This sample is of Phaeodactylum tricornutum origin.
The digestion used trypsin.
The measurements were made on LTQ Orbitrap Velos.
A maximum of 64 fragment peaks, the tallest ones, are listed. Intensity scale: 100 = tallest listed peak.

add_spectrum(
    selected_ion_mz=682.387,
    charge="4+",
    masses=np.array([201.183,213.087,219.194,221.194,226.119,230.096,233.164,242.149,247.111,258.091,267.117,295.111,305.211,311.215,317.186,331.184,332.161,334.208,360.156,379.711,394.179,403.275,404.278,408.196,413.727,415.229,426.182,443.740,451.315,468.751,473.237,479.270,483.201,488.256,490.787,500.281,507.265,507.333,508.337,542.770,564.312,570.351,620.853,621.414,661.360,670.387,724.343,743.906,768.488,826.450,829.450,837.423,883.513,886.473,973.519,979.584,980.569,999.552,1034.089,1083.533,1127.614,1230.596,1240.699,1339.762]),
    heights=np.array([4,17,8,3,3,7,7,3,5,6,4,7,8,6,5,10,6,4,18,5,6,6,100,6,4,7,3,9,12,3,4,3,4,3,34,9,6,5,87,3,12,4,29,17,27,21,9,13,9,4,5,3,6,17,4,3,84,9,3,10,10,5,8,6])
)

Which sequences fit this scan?
[iTRAQ8plex]-VPC[Carbamidomethyl]PAGLQLVM[Oxidation]FIPDFIGK[iTRAQ8plex]
ID confidence: secure

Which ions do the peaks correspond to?
y1 451.32 | y2 508.34 | y3 621.41 | y3++ 311.22 | y4 768.49 | y5 883.51 | y6 980.57 | y6++ 490.79 | y10++ 743.91 | b1 404.28 | b3 661.36 | b5 829.45 | b6 886.47 | b7 999.55 | b8 1127.61 | b9 1240.70 | b10 1339.76 | internal-PD 213.09 | internal-PAG 226.12 | internal-PC[Carbamidomethyl]-CO 230.10 | internal-LQ 242.15 | internal-VM[Oxidation] 247.11 | internal-PC[Carbamidomethyl] 258.09 | internal-M[Oxidation]F-CO 267.12 | internal-M[Oxidation]F 295.11 | internal-PDF 360.16 | internal-VM[Oxidation]F 394.18 | internal-M[Oxidation]FI 408.20 | internal-FIPD 473.24 | internal-PC[Carbamidomethyl]PAG 483.20 | intact tag 305.21

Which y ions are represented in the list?
y1, y2, y3, y4, y5, y6 and y10.

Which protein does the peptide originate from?
GHMP kinase C-terminal domain-containing protein (PTTT1_LOCUS9432, A0A8J9X1K7), residues 29 to 47.

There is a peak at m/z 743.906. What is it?
The m/z 743.906 peak is y10++, meaning the last 10 residues (VMFIPDFIGK), charge 2+.

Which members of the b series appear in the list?
b1, b3, b5, b6, b7, b8, b9 and b10.